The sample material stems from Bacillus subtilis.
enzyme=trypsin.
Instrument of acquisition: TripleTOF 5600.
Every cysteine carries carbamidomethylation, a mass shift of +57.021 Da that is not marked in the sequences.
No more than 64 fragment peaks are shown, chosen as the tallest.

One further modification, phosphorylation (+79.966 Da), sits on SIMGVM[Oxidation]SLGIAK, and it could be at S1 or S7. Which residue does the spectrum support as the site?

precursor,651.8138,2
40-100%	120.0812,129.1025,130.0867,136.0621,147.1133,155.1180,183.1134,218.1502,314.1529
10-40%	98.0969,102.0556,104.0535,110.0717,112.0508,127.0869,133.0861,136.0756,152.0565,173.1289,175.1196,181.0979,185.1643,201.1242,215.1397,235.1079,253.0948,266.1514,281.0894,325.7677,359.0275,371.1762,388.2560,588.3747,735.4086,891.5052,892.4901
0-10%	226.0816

S1, not S7, is consistent with b2 at 281.0894, y6 at 588.3747 and y7 at 735.4086. S[Phospho]IMGVM[Oxidation]SLGIAK, with S1 as the site.

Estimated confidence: near certain, 99%
Assigned peaks: 104.0535 immonium M; 129.1025 y1-18; 130.0867 y1-17; 147.1133 y1; 183.1134 b2-98; 201.1242 y2-17; 218.1502 y2; 253.0948 a2; 281.0894 b2; 314.1529 b3-98; 371.1762 b4-98; 388.2560 y4; 588.3747 y6; 735.4086 y7; 891.5052 y9